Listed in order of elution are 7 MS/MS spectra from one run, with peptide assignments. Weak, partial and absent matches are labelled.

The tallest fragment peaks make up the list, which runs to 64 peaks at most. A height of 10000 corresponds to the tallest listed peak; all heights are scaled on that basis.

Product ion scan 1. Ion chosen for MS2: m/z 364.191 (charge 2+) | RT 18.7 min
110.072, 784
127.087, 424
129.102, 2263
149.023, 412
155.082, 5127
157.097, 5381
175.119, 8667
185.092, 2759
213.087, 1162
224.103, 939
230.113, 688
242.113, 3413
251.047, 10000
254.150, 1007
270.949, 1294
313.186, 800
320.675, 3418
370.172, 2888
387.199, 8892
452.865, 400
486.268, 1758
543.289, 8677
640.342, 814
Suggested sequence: PSGVPDR
Confidence: 0.80
Other possibilities: SPGVPDR (prob. 0.15)
Two adjacent residues could be the other way round.
Peak annotations under the best match:
  387.199 y3
  543.289 y5
  175.119 y1
  157.097 a2
  242.113 b3
  370.172 y3-NH3
  185.092 b2
  486.268 y4
  213.087 internal PD
  254.150 internal GVP
  224.103 b3-H2O

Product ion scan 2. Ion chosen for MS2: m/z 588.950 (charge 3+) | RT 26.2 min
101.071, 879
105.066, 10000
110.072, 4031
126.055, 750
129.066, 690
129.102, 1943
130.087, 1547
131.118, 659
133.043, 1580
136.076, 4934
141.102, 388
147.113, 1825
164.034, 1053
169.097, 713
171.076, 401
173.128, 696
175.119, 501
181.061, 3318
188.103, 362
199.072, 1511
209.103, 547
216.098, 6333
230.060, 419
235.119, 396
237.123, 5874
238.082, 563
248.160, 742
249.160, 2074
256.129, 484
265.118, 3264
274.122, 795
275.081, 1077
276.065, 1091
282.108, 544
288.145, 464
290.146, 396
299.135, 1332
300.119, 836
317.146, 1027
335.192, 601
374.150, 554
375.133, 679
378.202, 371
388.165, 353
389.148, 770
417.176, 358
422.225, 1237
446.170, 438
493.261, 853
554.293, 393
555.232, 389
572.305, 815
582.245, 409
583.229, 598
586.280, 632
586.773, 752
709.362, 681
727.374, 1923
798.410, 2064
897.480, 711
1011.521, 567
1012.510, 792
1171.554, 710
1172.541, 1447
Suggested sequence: SQTYIC(+57.02)NVAHPASSTK with an M+1 precursor
Confidence: 0.45
Other possibilities: SQTYIC(+57.02)N(+0.98)VAHPASSTK (prob. 0.45)
A deamidated peptide is hard to tell from a heavier isotope of the unmodified one.
Peak annotations under the best match:
  216.098 b2
  237.123 internal TY-CO
  136.076 imm Y
  110.072 imm H
  265.118 internal TY
  798.410 y8
  129.102 y1-H2O
  727.374 y7
  147.113 y1
  133.043 imm C(cam)
  130.087 y1-NH3
  199.072 b2-NH3
  299.135 b3-H2O
  422.225 y4
  275.081 internal C(+57.02)N
  317.146 b3
  101.071 imm Q
  493.261 y5
  300.119 b3-NH3
  572.305 y6-H2O
  274.122 internal IC(+57.02)
  248.160 y2
  169.097 internal PA
  897.480 y9
  1171.554 y11
  709.362 y7-H2O
  586.280 y11(2+)
  335.192 y3
  1011.521 y10
  374.150 internal C(+57.02)NV
  209.103 internal AH
  256.129 internal PAS
  235.119 internal HP
  141.102 internal PA-CO
  378.202 internal TYI
  188.103 a2
  388.165 internal IC(+57.02)N

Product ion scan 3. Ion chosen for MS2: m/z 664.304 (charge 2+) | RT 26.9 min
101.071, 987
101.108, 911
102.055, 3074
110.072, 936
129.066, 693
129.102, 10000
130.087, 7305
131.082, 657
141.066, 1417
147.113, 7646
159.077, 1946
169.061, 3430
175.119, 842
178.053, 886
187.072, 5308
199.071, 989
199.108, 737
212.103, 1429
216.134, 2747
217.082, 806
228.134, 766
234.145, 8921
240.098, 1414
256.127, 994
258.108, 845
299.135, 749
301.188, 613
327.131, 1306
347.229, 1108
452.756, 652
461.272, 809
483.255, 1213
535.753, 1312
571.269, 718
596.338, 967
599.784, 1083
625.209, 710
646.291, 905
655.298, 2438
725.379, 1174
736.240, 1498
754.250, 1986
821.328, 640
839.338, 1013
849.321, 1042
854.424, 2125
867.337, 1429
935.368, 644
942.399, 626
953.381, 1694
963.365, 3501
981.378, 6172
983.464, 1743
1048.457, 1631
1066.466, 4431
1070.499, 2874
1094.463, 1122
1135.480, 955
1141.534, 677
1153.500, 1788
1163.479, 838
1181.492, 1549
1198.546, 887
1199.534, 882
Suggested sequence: EGASEEEINLSK and a sodium ion in place of a proton (+21.982 Da), position not fixed by the fragments
Confidence: 0.90
Other possibilities: -
Peak annotations:
  129.102 y1-H2O
  234.145 y2
  147.113 y1
  130.087 y1-NH3
  981.378 b9
  187.072 b2
  1066.466 a10
  963.365 b9-H2O
  169.061 b2-H2O
  102.055 a1
  1070.499 y9
  216.134 y2-H2O
  655.298 prec-H2O(2+)
  854.424 y7
  754.250 b7
  159.077 a2
  1153.500 a11
  983.464 y8
  953.381 a9
  1181.492 b11
  736.240 b7-H2O
  867.337 b8
  240.098 b3-H2O
  535.753 y9(2+)
  327.131 b4-H2O
  725.379 y6
  1094.463 b10
  347.229 y3
  599.784 y11(2+)
  849.321 b8-H2O
  839.338 a8
  199.071 internal SE-H2O
  101.071 internal GA-CO
  101.108 imm K
  1198.546 y11
  258.108 b3
  1163.479 b11-H2O
  461.272 y4
  217.082 internal SE
  228.134 internal IN
  571.269 y10(2+)
  129.066 internal GA
  1141.534 y10

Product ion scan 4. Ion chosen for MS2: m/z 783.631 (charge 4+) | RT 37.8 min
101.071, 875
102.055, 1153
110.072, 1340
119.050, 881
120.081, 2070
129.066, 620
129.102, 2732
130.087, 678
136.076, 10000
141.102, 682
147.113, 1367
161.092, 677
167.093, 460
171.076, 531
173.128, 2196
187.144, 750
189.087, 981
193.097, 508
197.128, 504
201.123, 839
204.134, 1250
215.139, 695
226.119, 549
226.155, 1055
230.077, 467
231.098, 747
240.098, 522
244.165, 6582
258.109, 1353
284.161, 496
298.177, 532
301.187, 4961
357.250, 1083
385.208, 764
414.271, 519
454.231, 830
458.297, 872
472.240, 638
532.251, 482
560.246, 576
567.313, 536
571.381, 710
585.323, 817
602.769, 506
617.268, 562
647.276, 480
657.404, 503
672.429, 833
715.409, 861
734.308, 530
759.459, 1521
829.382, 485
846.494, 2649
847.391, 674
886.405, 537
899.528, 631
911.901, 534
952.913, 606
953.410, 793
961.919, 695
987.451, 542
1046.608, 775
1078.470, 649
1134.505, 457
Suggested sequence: TSSFHSSLTE(+57.02)QDSKDNTYSLSSTLTLPK
Confidence: 0.45
Other possibilities: TSSFHSSLTEQDSK(+57.02)DNTYSLSSTLTLPK (prob. 0.10)
These differ only in where the modification sits.
Peak annotations under the best match:
  136.076 imm Y
  244.165 y2
  129.102 y1-H2O
  846.494 y8
  173.128 internal SL-CO
  120.081 imm F
  759.459 y7
  147.113 y1
  258.109 b3-H2O
  110.072 imm H
  357.250 y3
  226.155 y2-H2O
  189.087 b2
  101.071 imm Q
  458.297 y4
  201.123 internal SL
  672.429 y6
  953.410 b17-NH3(2+)
  1046.608 y10
  187.144 internal LT-CO
  571.381 y5
  215.139 internal LT
  961.919 b17(2+)
  130.087 y1-NH3
  161.092 a2
  847.391 b8
  952.913 b17-H2O(2+)
  560.246 b5
  171.076 b2-H2O
  734.308 b7
  197.128 internal LT-H2O
  829.382 b8-H2O
  532.251 a5
  647.276 b6
  230.077 internal DN
  1134.505 b10

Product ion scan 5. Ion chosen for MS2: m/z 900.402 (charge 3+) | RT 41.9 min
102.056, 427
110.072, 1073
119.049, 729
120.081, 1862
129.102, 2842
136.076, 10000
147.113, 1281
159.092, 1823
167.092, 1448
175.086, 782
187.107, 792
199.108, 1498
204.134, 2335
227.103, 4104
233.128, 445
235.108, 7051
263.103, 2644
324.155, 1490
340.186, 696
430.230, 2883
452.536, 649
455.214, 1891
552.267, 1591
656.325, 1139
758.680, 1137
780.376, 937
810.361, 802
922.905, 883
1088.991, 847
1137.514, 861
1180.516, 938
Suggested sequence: DFYPPEIDVEWQSNEH(+57.02)PEPEGK
Confidence: 0.25
Other possibilities: DFYPPEIDVEWQSNE(+57.02)HPEPEGK (prob. 0.10)
These differ only in where the modification sits.
Peak annotations under the best match:
  136.076 imm Y
  235.108 a2
  227.103 internal PE
  430.230 y4
  129.102 y1-H2O
  263.103 b2
  204.134 y2
  455.214 internal PEID
  120.081 imm F
  159.092 imm W
  552.267 internal PPEID
  199.108 internal PE-CO
  324.155 internal PPE
  167.092 y3(2+)
  147.113 y1
  656.325 y6
  758.680 y19(3+)
  110.072 imm H
  1180.516 y10
  1137.514 y19(2+)
  1088.991 y18(2+)
  187.107 y2-NH3
  340.186 internal PEI
  102.056 imm E

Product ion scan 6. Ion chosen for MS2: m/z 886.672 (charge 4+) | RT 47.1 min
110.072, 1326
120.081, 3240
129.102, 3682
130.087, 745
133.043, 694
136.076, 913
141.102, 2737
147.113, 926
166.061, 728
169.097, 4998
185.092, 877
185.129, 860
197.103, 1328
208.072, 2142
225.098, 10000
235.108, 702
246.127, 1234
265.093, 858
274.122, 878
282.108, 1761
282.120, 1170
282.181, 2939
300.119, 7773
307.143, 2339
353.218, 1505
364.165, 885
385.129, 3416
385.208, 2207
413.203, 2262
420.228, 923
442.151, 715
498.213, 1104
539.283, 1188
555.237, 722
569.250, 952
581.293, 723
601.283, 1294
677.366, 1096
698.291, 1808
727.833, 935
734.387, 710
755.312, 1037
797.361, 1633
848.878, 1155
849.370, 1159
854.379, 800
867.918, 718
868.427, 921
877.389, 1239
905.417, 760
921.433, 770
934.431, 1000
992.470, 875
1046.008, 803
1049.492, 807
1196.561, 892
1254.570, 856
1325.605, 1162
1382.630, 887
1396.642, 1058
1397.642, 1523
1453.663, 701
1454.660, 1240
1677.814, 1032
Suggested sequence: no confident match

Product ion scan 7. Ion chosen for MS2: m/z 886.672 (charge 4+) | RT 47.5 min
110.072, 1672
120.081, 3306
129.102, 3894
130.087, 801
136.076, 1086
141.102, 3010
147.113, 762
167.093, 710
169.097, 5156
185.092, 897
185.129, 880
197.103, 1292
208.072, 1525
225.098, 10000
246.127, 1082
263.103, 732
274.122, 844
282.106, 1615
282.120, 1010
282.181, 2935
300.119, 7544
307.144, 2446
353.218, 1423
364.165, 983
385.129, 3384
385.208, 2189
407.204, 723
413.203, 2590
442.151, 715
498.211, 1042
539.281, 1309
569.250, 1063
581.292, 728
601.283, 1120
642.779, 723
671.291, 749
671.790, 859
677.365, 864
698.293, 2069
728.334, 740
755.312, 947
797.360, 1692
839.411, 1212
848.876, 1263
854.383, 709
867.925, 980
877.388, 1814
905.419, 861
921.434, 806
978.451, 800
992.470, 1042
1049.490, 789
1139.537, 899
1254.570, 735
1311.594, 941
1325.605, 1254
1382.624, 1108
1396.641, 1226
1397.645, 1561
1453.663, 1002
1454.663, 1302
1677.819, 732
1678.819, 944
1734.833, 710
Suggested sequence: SHC(+57.02)IAEVK(+57.02)EDDLPSDLPALAADFAEDKEIC(+57.02)K
Confidence: 0.20
Other possibilities: SHC(+57.02)IAEVKE(+57.02)DDLPSDLPALAADFAEDKEIC(+57.02)K (prob. 0.15); SHC(+57.02)IAEVKED(+57.02)DLPSDLPALAADFAEDKEIC(+57.02)K (prob. 0.10); SHC(+57.02)IAEVKEDD(+57.02)LPSDLPALAADFAEDKEIC(+57.02)K (prob. 0.10)
These differ only in where the modification sits.
Peak annotations under the best match:
  225.098 b2
  300.119 internal PSD
  169.097 internal PA
  129.102 y1-H2O
  385.129 b3
  120.081 imm F
  141.102 internal PA-CO
  282.181 internal LPA
  413.203 internal DLPS
  307.144 y2
  698.293 b6
  877.388 b15(2+)
  797.360 b7
  110.072 imm H
  282.106 internal PSD-H2O
  1397.645 y12 M+1
  353.218 internal PALA
  539.281 internal PALAAD
  1454.663 b12
  197.103 a2
  1325.605 y11
  1396.641 y12
  839.411 y15(2+)
  246.127 internal C(+57.02)I-CO
  569.250 b5
  498.211 b4
  992.470 y8
  1678.819 y15 M+1
  1139.537 y9
  185.092 internal PS
  185.129 internal IA
  677.365 y5
  671.790 b11(2+) M+1
  274.122 internal C(+57.02)I
  921.434 y7
  130.087 y1-NH3
  147.113 y1
  671.291 b11(2+)
  1254.570 y10
  263.103 internal DF
  1677.819 y15
  581.292 internal PSDLPA

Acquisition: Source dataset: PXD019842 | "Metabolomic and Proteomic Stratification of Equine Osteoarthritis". Species of origin: Equus caballus. Synovial fluid from horses with varying osteoarthritis severity was analysed by label-free proteomics, both native and after ProteoMiner depletion. The study aims to find protein markers that stratify osteoarthritis severity. Recorded for this sample: material: synovial fluid; extract: native (no depletion). Protein cleavage by trypsin. Source instrument: Q Exactive.